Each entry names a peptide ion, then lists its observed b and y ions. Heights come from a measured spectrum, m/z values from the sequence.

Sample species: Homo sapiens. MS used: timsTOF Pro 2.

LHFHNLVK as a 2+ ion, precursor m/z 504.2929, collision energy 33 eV
246.181=100.0 <y2>
251.150=71.4 <b2>
535.278=71.4 <b4>
610.367=62.8 <y5>
649.320=56.2 <b5>
757.436=94.3 <y6>
762.405=58.1 <b6>
894.494=20.9 <y7>

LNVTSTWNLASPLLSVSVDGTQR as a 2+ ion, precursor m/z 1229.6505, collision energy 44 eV
762.374=100.0 <y7>
948.474=42.8 <y9>
1174.643=23.4 <y11>
1187.605=50.6 <b11>
1271.695=74.0 <y12>
1284.658=35.1 <b12>
1429.765=45.5 <y14>
1542.849=28.6 <y15>

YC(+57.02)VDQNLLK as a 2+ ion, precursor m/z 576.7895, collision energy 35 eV
260.197=25.4 <y2>
324.101=7.7 <b2>
373.281=40.8 <y3>
487.324=30.8 <y4>
538.197=24.6 <b4>
615.382=33.8 <y5>
730.409=60.8 <y6>
780.298=40.8 <b6>
829.478=100.0 <y7>
893.382=29.2 <b7>
989.508=53.1 <y8>

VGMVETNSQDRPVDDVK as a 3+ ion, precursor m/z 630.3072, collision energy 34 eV
246.181=31.2 <y2>
288.138=19.4 <b3>
361.208=13.2 <y3>
387.206=11.8 <b4>
476.235=11.8 <y4>
516.249=6.5 <b5>
536.275=20.3 <y9^2>
575.304=12.0 <y5>
579.791=18.9 <y10^2>
636.813=32.1 <y11^2>
672.356=17.1 <y6>
687.336=43.9 <y12^2>
731.339=16.2 <b7>
751.858=100.0 <y13^2>
801.392=47.1 <y14^2>
828.457=13.6 <y7>
866.912=13.4 <y15^2>
895.423=64.5 <y16^2>
943.484=13.2 <y8>
1061.457=9.9 <b10>
1071.543=16.4 <y9>
1158.575=8.1 <y10>
1272.618=7.6 <y11>
1373.666=12.7 <y12>
1502.708=9.5 <y13>

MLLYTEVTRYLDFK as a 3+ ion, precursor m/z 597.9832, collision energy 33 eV
245.132=47.6 <b2>
294.181=71.4 <y2>
409.208=57.1 <y3>
521.290=100.0 <y8^2>
622.327=8.6 <b5>
636.335=70.5 <y10^2>
717.867=28.6 <y11^2>
751.370=38.1 <b6>
774.409=38.1 <y12^2>
942.504=33.3 <y7>
1041.573=10.5 <y8>
1170.615=18.1 <y9>
1271.663=57.1 <y10>
1434.726=42.8 <y11>

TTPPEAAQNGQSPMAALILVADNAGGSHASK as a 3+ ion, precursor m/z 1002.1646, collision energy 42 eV
613.810=46.0 <y13^2>
714.353=33.0 <y8>
828.396=100.0 <y9>
943.423=60.0 <y10>
1014.460=59.0 <y11>
1048.034=9.0 <y22^2>
1113.528=50.0 <y12>
1182.539=70.0 <b12>
1226.612=53.0 <y13>
1240.122=62.0 <y26^2>
1353.169=67.0 <y28^2>
1386.174=38.0 <b29^2>
1410.632=57.0 <b14>